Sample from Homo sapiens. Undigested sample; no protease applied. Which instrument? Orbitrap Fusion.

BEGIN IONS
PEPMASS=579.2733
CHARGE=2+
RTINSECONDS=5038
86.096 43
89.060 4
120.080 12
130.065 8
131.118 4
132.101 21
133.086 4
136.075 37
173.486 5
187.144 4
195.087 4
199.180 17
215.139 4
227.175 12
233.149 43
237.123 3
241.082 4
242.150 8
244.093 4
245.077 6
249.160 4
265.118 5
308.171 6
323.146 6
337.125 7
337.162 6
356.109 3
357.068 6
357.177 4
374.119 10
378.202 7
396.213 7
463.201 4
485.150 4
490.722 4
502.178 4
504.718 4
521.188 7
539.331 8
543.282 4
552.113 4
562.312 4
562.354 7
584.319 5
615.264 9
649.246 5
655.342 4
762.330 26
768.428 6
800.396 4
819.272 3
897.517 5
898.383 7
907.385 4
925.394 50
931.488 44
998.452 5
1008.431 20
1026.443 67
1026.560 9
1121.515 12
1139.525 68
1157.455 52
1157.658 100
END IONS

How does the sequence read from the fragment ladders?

The precursor at m/z 579.2733 with charge 2+ has a neutral mass of 1156.532 Da.

y ions: C-terminus first, starting mass water plus a proton (19.018):
y1 132.101: +113.083 = L/I
y2 233.149: +101.048 = T
y3 396.213: +163.064 = Y
y4 543.282: +147.069 = F
Last y ion to MH+: 614.26 = a gap (residues unknown)

b ladder, starting at 1.007 for a proton, read from the N-terminus:
b2 242.150: +241.143 = a gap consistent with L/I + Q
b3 357.177: +115.027 = D
b5 615.264: +258.087 = maybe E + E
b6 762.330: +147.066 = F
b7 925.394: +163.064 = Y
b8 1026.443: +101.049 = T
Delta (MH+ - H2O - last b): 113.09 = L/I

What the steps support is [241.143]D[258.087]FYTL; they leave the rest open. L is written for L/I.

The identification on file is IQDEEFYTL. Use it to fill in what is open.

- IQ: calculated 241.143, observed 241.143
- EE: calculated 258.085, observed 258.087
Peptide mass: 1156.529 Da (calculated).

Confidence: very high, 99%
Annotation: 86.096 (L/I immonium), 120.080 (F immonium), 132.101 (y(1)), 136.075 (Y immonium), 215.139 (y(2)-H2O), 233.149 (y(2)), 237.123 (int(YT-CO)), 242.150 (b(2)), 244.093 (int(QD)), 245.077 (int(DE)), 265.118 (int(YT)), 356.109 (int(DEE-H2O)), 357.177 (b(3)), 374.119 (int(DEE)), 378.202 (y(3)-H2O), 396.213 (y(3)), 502.178 (int(QDEE)), 521.188 (int(DEEF)), 543.282 (y(4)), 615.264 (b(5)), 762.330 (b(6)), 898.383 (y(7)-H2O), 907.385 (b(7)-H2O), 925.394 (b(7)), 998.452 (a(8)), 1008.431 (b(8)-H2O), 1026.443 (b(8))